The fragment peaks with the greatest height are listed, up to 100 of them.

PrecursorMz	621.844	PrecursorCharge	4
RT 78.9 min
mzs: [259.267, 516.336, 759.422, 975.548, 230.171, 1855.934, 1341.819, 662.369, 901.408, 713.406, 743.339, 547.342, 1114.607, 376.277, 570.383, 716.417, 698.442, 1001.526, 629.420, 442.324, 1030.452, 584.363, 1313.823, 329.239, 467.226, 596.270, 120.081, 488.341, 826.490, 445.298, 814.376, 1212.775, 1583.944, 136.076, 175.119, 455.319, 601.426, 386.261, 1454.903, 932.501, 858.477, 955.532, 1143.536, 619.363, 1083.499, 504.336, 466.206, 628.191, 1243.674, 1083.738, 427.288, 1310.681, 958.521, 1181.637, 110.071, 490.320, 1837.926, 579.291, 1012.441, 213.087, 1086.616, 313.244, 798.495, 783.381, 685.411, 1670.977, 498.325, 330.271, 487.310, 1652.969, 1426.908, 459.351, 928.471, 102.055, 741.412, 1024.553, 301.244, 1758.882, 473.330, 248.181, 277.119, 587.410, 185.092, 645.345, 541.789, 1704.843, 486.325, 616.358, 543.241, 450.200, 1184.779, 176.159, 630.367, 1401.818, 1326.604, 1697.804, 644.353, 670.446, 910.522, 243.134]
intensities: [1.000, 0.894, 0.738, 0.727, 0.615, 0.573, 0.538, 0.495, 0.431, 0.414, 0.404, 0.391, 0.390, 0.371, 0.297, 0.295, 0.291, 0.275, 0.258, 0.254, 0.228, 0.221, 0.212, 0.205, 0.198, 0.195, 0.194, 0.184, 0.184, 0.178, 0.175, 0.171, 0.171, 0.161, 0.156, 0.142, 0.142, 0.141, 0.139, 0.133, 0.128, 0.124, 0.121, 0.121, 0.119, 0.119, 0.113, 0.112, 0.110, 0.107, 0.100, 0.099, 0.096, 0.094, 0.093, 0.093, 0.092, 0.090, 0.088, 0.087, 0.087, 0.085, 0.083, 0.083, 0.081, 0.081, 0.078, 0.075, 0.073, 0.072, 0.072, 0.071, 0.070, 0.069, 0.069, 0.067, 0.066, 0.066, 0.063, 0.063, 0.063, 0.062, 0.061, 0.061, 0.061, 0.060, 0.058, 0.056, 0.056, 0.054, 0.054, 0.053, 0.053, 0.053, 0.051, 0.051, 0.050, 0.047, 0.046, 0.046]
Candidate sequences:
  K(tmt)SALPK(tmt)EELESAFEYER [0.99]
Share of listed intensity explained: 47%; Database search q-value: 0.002; Protein match: Spore coat protein I (cotI, O34656); Organism: Bacillus subtilis; Order not fixed by the main ion series: K1-S2, Y15-E16
Fragment ions: y1 = 175.119 | y3 = 467.226 | y4 = 596.270 | y5 = 743.339 | y6 = 814.376 | y7 = 901.408 | y8 = 1030.452 | y9 = 1143.536 | y12 = 1758.882 | y13 = 1855.934 | y13²⁺ = 928.471 | b2 = 445.298 | b3 = 516.336 | b4 = 629.420 | b6 = 1083.738 | b7 = 1212.775 | b8 = 1341.819 | b9 = 1454.903 | b10 = 1583.944 | b11 = 1670.977 | b13³⁺ = 630.367 | y3-NH3 = 450.200 | y8-H2O = 1012.441 | y13-H2O = 1837.926 | b2-H2O = 427.288 | b3-H2O = 498.325 | b11-H2O = 1652.969 | a1 = 330.271 | a3 = 488.341 | a4 = 601.426 | a7 = 1184.779 | a8 = 1313.823 | a9 = 1426.908 | internal-PK(tmt)E = 584.363 | internal-PK(tmt)EE = 713.406 | internal-PK(tmt)EEL = 826.490 | internal-PK(tmt)EELE = 955.532 | imm E = 102.055 | imm F = 120.081 | imm Y = 136.076 | cleaved tag = 230.171

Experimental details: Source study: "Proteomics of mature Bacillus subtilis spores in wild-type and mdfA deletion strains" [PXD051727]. The sample analysed here came from Bacillus subtilis PY79. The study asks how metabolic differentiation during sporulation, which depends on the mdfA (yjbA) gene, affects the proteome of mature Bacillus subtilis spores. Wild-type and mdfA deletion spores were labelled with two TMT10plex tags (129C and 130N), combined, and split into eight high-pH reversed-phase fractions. Experimental condition: strain: PY79; material: mature spores; extract: high pH reversed-phase peptide fraction; fraction: 3. The peptides result from digestion with trypsin. Spectra were acquired on Orbitrap Fusion.